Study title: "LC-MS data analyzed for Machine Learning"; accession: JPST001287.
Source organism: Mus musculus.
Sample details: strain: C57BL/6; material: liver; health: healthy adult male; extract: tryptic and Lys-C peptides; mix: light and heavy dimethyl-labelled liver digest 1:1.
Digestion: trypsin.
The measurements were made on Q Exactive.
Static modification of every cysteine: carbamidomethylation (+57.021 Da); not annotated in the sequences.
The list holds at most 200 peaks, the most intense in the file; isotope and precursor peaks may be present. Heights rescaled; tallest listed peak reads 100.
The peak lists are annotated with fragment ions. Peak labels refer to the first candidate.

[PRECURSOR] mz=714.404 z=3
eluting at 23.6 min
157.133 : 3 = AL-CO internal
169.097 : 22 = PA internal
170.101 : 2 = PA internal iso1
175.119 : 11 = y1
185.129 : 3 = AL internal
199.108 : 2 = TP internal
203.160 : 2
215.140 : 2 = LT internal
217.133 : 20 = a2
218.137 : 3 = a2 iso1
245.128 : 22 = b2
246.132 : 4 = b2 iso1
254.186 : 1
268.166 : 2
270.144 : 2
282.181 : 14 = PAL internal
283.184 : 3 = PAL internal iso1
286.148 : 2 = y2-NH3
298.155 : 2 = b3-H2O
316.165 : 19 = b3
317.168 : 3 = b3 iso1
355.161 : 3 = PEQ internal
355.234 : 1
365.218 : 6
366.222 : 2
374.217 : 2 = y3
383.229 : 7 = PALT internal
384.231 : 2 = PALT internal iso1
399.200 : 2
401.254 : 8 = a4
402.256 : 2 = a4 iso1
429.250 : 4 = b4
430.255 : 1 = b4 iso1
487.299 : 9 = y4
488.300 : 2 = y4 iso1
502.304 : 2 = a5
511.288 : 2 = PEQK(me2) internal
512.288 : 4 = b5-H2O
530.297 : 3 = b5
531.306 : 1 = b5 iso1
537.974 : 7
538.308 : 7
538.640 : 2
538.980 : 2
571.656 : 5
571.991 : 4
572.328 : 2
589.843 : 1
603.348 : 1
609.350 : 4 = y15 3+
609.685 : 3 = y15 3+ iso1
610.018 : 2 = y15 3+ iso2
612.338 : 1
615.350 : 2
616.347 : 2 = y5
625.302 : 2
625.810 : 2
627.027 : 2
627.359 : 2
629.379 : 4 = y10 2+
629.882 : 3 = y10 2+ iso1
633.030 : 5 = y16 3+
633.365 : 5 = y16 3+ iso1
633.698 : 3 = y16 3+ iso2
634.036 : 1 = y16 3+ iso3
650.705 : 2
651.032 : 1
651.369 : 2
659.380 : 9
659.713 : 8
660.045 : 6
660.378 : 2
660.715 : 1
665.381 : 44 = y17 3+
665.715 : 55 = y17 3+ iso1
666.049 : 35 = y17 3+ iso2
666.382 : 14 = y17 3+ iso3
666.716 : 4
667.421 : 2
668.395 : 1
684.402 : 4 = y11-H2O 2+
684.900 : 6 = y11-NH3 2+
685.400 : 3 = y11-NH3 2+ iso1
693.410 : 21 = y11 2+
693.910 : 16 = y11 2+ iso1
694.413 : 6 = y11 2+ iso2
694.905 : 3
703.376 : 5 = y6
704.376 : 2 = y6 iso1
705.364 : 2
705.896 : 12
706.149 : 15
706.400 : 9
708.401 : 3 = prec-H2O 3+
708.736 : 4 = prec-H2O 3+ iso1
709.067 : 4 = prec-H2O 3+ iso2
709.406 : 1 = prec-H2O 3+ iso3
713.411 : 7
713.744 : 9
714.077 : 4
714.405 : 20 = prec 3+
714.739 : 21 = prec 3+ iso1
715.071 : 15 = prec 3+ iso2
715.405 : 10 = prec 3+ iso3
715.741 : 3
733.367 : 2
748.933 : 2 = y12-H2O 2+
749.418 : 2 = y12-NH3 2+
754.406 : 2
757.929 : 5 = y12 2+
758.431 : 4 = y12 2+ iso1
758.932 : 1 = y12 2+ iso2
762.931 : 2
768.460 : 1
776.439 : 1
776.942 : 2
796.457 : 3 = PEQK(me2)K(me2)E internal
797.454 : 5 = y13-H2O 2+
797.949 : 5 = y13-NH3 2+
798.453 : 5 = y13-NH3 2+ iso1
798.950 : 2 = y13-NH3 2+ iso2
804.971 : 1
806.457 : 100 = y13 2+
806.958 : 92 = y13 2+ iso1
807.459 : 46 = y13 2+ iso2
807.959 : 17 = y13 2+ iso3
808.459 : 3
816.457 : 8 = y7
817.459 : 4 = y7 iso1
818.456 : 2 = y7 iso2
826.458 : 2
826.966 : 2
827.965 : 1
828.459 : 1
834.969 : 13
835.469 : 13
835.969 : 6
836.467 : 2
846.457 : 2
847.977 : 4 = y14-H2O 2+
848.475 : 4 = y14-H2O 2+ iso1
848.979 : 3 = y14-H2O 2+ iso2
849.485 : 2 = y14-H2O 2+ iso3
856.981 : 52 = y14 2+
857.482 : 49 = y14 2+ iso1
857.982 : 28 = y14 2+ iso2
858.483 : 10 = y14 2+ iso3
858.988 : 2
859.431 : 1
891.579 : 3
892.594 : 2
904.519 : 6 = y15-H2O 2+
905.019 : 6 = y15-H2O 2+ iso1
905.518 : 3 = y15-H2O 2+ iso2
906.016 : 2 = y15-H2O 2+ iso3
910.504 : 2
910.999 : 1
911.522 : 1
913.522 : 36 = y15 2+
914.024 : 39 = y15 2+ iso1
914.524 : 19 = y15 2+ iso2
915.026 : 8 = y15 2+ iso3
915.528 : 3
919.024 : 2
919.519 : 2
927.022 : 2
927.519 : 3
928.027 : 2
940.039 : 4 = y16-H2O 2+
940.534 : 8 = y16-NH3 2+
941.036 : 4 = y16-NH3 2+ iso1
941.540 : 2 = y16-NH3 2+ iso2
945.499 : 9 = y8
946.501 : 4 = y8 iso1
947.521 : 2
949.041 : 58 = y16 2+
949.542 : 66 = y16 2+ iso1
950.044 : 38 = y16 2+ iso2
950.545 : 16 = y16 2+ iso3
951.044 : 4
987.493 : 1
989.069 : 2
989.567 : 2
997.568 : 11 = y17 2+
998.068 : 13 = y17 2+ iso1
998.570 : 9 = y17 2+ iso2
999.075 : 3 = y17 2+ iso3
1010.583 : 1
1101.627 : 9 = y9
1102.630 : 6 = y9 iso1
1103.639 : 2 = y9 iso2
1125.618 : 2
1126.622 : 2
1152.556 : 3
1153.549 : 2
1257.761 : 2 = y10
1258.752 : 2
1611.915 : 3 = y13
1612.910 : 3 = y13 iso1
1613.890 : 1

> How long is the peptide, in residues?
Residues: 18.

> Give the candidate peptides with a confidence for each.
FPALTPEQK(me2)K(me2)ELSEIAQR, probability 0.90